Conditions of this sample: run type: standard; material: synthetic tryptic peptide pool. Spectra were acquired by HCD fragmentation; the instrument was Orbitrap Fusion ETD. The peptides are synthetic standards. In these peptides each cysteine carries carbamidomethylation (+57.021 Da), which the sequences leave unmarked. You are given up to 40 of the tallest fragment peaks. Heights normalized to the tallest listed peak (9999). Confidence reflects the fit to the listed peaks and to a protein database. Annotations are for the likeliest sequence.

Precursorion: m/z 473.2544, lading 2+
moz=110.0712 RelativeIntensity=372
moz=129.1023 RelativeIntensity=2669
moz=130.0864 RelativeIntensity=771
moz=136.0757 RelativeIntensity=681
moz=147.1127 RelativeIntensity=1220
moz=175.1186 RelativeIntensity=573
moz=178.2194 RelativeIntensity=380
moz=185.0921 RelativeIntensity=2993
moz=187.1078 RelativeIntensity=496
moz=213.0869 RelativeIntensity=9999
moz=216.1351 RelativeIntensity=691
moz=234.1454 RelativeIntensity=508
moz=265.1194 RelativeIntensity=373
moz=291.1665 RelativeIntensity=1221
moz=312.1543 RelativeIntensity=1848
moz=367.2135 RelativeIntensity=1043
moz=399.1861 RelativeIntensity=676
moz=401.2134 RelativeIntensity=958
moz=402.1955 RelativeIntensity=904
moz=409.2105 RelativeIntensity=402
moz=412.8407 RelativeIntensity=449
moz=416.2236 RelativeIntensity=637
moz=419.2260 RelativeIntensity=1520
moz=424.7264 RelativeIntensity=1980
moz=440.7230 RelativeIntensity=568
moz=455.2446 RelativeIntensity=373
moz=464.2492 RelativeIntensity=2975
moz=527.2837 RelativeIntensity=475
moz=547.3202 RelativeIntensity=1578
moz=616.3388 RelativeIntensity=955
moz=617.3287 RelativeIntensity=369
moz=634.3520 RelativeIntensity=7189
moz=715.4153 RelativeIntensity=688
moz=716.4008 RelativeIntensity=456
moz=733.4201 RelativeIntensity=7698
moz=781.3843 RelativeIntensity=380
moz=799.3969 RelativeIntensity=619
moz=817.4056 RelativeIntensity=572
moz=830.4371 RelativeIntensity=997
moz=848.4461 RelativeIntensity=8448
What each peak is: 147.1127 is y1 +K, 234.1454 is y2 +S, 291.1665 is y3 +G, 419.2260 is y4 +Q, 547.3202 is y5 +K, 634.3520 is y6 +S, 733.4201 is y7 +V, 367.2135 is y7^2+, 848.4461 is y8 +D, 424.7264 is y8^2+, 213.0869 is b2 +PD, 312.1543 is b3 +V, 399.1861 is b4 +S, 527.2837 is b5 +K, 799.3969 is b8 +QGS, 129.1023 is y1-H2O, 130.0864 is y1-NH3, 216.1351 is y2-H2O, 401.2134 is y4-H2O, 402.1955 is y4-NH3, 616.3388 is y6-H2O, 617.3287 is y6-NH3, 715.4153 is y7-H2O, 716.4008 is y7-NH3, 830.4371 is y8-H2O, 781.3843 is b8-H2O, 185.0921 is a2, 464.2492 is prec-H2O^2+, 187.1078 is internal VS
Candidate sequences:
1) PDVSKQGSK, 0.99
Elemental formula: C39H68N12O15; Precursor error: +1.6 ppm; Bonds covered: 8 of 8; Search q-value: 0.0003